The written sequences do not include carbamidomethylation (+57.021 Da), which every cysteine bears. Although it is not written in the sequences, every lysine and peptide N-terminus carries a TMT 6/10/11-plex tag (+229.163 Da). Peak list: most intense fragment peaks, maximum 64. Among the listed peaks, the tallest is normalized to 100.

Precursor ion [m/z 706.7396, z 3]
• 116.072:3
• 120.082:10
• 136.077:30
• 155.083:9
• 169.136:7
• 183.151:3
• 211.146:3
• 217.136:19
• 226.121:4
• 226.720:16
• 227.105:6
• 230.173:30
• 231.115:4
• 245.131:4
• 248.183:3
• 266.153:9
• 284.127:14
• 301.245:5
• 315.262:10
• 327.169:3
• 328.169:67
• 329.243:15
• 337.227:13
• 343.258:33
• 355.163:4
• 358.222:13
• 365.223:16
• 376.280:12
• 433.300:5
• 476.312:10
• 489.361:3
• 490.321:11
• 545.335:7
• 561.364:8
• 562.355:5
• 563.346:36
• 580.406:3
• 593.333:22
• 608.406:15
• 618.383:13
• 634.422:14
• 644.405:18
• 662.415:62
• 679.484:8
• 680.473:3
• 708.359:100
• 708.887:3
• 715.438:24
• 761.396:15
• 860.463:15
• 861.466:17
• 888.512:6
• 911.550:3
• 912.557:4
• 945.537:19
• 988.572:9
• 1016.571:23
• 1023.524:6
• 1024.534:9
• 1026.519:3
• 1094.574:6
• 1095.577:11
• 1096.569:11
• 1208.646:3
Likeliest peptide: VWMDVYALPVPGAGGK
Match confidence: confident
Not ruled out: nothing close
Chemical formula: C94[13C]8H158N20[15N]2O24S; Theoretical neutral mass: 2117.1749 Da; Precursor mass error: +10.4 ppm; Cleavages seen: 12 of 15; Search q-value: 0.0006; Observed mass: 2117.197 Da; Order taken from the database: W2-D4, P9-V10
Ion assignments: {"Y immonium": 136.077, "int(PGA)": 226.121, "cleaved tag": 230.173, "a1": 301.245, "b1": 329.243, "y6(2+)": 358.222, "y1": 376.280, "y2": 433.300, "y3": 490.321, "y4": 561.364, "y5": 618.383, "y6": 715.438, "b4": 761.396, "b5": 860.463, "y8": 911.550, "b6": 1023.524, "b7": 1094.574}

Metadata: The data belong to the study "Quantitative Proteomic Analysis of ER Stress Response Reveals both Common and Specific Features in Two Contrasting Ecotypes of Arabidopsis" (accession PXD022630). The sample is from Arabidopsis thaliana. Recorded for this sample: material: whole seedlings. For digestion, trypsin was used. Fragment spectra were generated by HCD and measured on Q Exactive.